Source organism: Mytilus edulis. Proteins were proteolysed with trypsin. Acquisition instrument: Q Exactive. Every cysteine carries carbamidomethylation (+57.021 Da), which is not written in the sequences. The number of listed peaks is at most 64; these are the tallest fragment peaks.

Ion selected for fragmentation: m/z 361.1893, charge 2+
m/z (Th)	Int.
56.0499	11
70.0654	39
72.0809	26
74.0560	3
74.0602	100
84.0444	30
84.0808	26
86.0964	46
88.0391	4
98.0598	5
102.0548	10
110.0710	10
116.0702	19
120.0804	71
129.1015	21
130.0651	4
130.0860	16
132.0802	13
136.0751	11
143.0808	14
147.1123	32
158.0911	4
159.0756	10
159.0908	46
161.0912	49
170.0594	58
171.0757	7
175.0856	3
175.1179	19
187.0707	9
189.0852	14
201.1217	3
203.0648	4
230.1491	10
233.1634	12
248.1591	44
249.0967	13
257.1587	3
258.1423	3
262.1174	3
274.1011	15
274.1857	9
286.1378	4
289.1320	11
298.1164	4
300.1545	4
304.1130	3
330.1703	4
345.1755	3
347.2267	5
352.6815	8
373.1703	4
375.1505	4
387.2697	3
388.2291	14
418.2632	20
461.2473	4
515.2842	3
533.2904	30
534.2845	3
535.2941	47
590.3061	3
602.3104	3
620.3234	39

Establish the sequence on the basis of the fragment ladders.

Precursor (2+) at m/z 361.1893: neutral mass 720.364 Da.

With water plus a proton (19.018) as the starting point, the y ladder from the C-terminus reads:
y1 147.1123: +128.0945 = K
y2 248.1591: +101.0468 = T
y3 347.2267: +99.0676 = V
y4 418.2632: +71.0365 = A
y5 533.2904: +115.0272 = D
y6 620.3234: +87.0330 = S
From: last y ion; to: whole peptide (MH+); difference: 101.05 = T

The b ions, taken from the N-terminus, build up from a proton (1.007):
b2 189.0852: +188.0779 = maybe G + M, or S + T; order not shown
b3 304.1130: +115.0278 = D
b4 375.1505: +71.0375 = A
End of the b ladder to MH+ - H2O: 328.21 = a gap, left open

Result: TSDAVTK, 720.365 Da (calculated).

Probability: 0.99
Peaks accounted for:
72.0809 immonium V
74.0602 a1
84.0808 immonium K-NH3
88.0391 immonium D
129.1015 y1-H2O
130.0860 y1-NH3
147.1123 y1
161.0912 a2
171.0757 b2-H2O
189.0852 b2
201.1217 y4-NH3 2+
230.1491 y2-H2O
248.1591 y2
258.1423 y5-H2O 2+
274.1011 int SDA
286.1378 int DAV
304.1130 b3
347.2267 y3
373.1703 int SDAV
375.1505 b4
418.2632 y4
515.2842 y5-H2O
533.2904 y5
602.3104 y6-H2O
620.3234 y6